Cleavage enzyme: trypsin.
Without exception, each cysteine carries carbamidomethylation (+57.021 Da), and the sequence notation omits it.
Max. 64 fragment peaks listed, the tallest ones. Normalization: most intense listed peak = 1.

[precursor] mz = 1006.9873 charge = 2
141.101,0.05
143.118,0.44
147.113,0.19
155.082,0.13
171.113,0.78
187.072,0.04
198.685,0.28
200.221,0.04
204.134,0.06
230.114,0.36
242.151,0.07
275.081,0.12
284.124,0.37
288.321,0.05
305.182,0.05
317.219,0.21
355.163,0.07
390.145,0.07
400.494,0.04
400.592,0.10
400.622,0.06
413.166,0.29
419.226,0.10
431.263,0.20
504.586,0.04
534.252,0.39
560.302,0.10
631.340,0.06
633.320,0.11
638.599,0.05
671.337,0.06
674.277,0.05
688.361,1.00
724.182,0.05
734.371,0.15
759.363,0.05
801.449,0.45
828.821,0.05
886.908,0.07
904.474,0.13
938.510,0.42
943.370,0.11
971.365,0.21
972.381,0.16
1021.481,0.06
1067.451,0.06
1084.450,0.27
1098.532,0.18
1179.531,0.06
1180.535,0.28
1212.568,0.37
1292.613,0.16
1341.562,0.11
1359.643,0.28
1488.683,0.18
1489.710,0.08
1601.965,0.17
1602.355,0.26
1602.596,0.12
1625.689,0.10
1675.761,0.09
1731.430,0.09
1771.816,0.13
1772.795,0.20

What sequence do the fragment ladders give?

The precursor ion at m/z 1006.9873 carries charge 2+, so its neutral mass is 2011.960 Da.

y ladder as read from the C-terminus, with water plus a proton (19.018) as the base:
y1 147.113: +128.095 = K
y3 317.219: +170.106 = a gap, perhaps A + V, or G + L/I
y4 431.263: +114.044 = N
y5 560.302: +129.039 = E
y6 631.340: +71.038 = A
y7 688.361: +57.021 = G
y8 801.449: +113.088 = L/I
y9 938.510: +137.061 = H
y10 1098.532: +160.022 = C(+57.02)
y11 1212.568: +114.036 = N
y12 1359.643: +147.075 = F
y13 1488.683: +129.040 = E
y ion 1771.816: +283.133 = a gap, perhaps P + W
The whole peptide (MH+) lies 241.15 above the last y ion, matching a gap, perhaps L/I + Q

b ladder as read from the N-terminus, with a proton (1.007) as the base:
b2 171.113: +170.106 = a gap, perhaps A + V, or G + L/I
b3 242.151: +71.038 = A

These singly charged ions give only part of the sequence: (170.106 Da)A(283.133 Da)EFNCHLGAEN(170.106 Da)K. Read L as L or I.

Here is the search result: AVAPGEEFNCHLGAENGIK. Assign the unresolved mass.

Gap 170.106 -> AV (170.106)
Gap 283.133 -> PGE (283.117)
Gap 170.106 -> GI (170.106)
Calculated mass 2011.942 Da; observed 2011.960 Da.

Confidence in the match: 90%
Peak assignments:
- y1+, 147.113
- y3+, 317.219
- y4+, 431.263
- y5+, 560.302
- y6+, 631.340
- y7+, 688.361
- y8+, 801.449
- y9+, 938.510
- y10+, 1098.532
- y11+, 1212.568
- y12+, 1359.643
- y13+, 1488.683
- y16+, 1771.816
- b2+, 171.113
- b3+, 242.151
- y7-NH3+, 671.337
- a2+, 143.118
- int PG, 155.082
- int GE, 187.072
- int NC, 275.081
- int PGE, 284.124
- int APGE, 355.163
- int PGEE, 413.166
- int PGEEFN, 674.277